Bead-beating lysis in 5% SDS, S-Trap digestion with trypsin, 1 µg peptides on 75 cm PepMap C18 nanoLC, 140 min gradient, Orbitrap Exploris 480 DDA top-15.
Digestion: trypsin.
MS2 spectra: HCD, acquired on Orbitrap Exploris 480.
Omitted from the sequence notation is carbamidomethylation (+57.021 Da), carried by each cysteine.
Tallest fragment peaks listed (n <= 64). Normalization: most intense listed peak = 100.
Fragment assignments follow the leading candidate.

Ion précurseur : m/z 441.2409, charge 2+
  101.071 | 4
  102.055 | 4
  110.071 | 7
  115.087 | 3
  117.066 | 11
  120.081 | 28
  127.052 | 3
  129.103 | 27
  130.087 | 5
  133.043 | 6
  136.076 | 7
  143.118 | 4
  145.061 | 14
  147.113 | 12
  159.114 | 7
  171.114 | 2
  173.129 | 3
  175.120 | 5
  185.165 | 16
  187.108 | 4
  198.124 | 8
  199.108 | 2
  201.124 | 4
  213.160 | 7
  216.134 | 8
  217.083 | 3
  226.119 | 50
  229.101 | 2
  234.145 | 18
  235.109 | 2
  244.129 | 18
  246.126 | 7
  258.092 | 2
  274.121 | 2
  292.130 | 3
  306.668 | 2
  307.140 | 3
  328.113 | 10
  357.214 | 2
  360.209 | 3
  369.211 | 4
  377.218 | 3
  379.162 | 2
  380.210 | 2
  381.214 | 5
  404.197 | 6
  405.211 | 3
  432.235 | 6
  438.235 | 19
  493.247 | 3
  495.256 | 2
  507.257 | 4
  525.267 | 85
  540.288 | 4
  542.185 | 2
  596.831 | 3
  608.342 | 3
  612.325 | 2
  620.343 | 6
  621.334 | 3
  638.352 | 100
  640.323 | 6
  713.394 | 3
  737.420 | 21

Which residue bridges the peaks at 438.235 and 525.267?
The gap amounts to 87.032; the matching residue is serine (S) at residue mass 87.032.

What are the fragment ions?
a2 = 117.07; immonium F = 120.08; b2-H2O = 127.05; y1-H2O = 129.10; y1-NH3 = 130.09; b2 = 145.06; y1 = 147.11; internal-SV-CO = 159.11; internal-LS-CO = 173.13; internal-VL-CO = 185.17; internal-SV = 187.11; internal-LS = 201.12; internal-VL = 213.16; a3 = 216.13; b3-H2O = 226.12; y2 = 234.15; internal-FS = 235.11; b3 = 244.13; internal-SGF-H2O = 274.12; internal-SGF = 292.13; b4 = 357.21; y7-H2O^2+ = 360.21; y7^2+ = 369.21; internal-SGFS = 379.16; y3 = 381.21; internal-LSGF = 405.21; parent-H2O^2+ = 432.24; y4 = 438.24; y5-H2O = 507.26; y5 = 525.27; y6-H2O = 620.34; y6 = 638.35; y7 = 737.42

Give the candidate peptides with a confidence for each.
{"GSVLSGFSK": "confident, 99%"}

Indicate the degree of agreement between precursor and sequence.
+2.1 ppm, based on a calculated m/z of 441.2400.

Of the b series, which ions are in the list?
b2, b3 and b4.